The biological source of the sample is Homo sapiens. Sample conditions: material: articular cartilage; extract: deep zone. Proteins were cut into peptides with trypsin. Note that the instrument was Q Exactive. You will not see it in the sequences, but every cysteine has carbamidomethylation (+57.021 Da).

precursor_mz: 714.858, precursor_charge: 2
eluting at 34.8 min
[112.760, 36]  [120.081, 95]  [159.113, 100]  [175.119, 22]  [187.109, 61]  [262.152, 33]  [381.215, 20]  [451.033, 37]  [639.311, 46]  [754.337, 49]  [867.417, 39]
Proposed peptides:
1. SVFDLIDTFQ[Deamidated]SR (confidence 95%)
Mods: deamidation on Q10
Molecular formula: C64H97N15O22
Explained intensity: 83%
Backbone bonds with an ion: 6 of 11
Species: Homo sapiens
Precursor neutral mass: 1427.701 Da
Order not shown by the fragments: S1-V2, F3-L5, T8-Q10
Peak labels: y1 +R 175.119, y2 +S 262.152, y5 +TFQ[Deamidated] 639.311, y6 +D 754.337, y7 +I 867.417, b2 +SV 187.109, a2 159.113, immonium F 120.081